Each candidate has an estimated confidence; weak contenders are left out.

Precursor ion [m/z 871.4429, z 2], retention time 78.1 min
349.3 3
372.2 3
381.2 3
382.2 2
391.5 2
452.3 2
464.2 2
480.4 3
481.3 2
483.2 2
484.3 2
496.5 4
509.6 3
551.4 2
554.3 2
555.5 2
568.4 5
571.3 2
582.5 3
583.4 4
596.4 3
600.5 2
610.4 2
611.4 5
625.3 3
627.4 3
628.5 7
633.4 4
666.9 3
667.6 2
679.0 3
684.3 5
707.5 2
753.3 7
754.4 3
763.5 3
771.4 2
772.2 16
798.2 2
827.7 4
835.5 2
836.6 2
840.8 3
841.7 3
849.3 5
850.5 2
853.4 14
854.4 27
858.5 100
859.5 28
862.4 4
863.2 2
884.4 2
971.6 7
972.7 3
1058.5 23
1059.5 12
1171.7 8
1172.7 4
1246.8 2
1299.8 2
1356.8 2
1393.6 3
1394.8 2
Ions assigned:
- y3+, 349.3
- y4+, 496.5
- y5+, 633.4
- y7+, 858.5
- y8+, 971.6
- y9+, 1058.5
- y10+, 1171.7
- y12+, 1356.8
- y12++, 679.0
- y13++, 772.2
- b5+, 571.3
- b6+, 684.3
- b7+, 771.4
- b8+, 884.4
- b11+, 1246.8
- b12+, 1393.6
- b5-NH3+, 554.3
- b7-H2O+, 753.3
- y7+ isotope, 859.5
- y8+ isotope, 972.7
- y9+ isotope, 1059.5
- y10+ isotope, 1172.7
- b12+ isotope, 1394.8
Peptide call: AQWGQISIPQHFSSR
Reliability: secure, 99%
PTMs: none
Monoisotopic mass: 1740.8696 Da
Backbone bonds with an ion: 9 of 14
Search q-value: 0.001
Protein's organism: Saccharomyces cerevisiae

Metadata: The biological material was derived from Saccharomyces cerevisiae. Experimental condition: run type: fraction series; material: daughter cells; time: one synchronized cell cycle from virgin G1 cells; fraction: 23. The proteins were cleaved with trypsin. Source instrument: LTQ Orbitrap. Expect fragment mass errors of up to 0.5 m/z.